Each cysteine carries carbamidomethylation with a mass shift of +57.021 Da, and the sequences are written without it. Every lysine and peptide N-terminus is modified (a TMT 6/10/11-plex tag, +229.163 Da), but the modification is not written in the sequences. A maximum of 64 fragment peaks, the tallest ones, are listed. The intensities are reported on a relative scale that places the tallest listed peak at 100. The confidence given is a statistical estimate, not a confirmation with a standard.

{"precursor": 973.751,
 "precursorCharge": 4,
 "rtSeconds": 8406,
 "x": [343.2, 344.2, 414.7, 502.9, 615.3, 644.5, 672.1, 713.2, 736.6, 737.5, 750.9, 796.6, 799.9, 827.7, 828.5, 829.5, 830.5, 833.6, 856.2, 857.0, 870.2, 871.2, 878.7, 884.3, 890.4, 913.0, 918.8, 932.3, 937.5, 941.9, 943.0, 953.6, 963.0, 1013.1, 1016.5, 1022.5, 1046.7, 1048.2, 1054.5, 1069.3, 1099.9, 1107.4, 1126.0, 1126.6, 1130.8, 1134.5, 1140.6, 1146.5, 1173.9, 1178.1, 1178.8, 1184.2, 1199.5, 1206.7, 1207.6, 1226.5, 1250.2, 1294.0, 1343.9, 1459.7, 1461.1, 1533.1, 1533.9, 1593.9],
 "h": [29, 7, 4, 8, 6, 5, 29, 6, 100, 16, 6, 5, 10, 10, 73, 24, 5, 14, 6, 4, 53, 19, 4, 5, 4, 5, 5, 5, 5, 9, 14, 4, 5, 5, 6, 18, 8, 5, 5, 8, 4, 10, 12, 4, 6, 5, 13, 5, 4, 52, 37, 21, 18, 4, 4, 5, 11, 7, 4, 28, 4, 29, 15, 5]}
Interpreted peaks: 343.2 y3, 644.5 y6, 828.5 y8, 1046.7 y10, 1206.7 y11, 878.7 y16^2+, 502.9 b7^2+, 615.3 b10^2+, 672.1 b11^2+, 736.6 b12^2+, 870.2 b15^2+, 1069.3 b19^2+, 1126.0 b20^2+, 1199.5 b21^2+, 1343.9 b24^2+, 1533.1 b27^2+
Best candidate: REPSFASPAGLEPGLPSDVLFTSTCAFPSSTLPAR (fairly high, 90%)
Chemical formula: C171[13C]4H272N43[15N]O54S
Calculated mass: 3890.9716 Da
Bonds covered: 13 of 34
Order not shown by the fragments: R1-S7, P8-G10, P13-L15, P16-V19, T22-T24, A26-F27, P28-S29, S30-L32, P33-R35

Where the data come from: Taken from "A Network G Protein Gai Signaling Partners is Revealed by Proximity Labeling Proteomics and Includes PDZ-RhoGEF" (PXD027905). The biological source of the sample is Homo sapiens. For digestion, trypsin was used. Spectra were acquired by CID fragmentation; the instrument was Orbitrap Fusion. Expect fragment mass errors of up to 0.5 m/z.